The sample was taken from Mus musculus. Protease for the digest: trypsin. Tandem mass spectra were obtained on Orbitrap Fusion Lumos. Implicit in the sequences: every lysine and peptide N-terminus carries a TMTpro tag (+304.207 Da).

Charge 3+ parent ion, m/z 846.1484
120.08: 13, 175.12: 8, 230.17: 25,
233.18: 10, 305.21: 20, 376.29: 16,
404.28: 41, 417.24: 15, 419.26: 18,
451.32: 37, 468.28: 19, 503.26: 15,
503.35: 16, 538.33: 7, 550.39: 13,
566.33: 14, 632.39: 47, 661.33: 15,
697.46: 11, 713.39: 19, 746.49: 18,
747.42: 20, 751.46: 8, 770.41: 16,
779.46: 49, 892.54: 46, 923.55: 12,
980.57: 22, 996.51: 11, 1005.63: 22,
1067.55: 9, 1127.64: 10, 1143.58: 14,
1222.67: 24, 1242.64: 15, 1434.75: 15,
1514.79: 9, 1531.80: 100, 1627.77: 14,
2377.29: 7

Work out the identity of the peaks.
120.08,Imm-F
175.12,y1+
305.21,intact tag
376.29,a1+
404.28,b1+
503.26,y5+
503.35,b2+
632.39,b3+
661.33,y7+
751.46,a4+
779.46,b4+
892.54,b5+
1005.63,b6+
1222.67,y9+
1434.75,y11+
1514.79,y12-NH3+
1531.80,y12+

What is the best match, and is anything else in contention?
VVEFLLPPDKESAPSSGR 99%

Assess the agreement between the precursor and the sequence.
That is an error of +1.6 ppm, since the calculated m/z is 846.1471.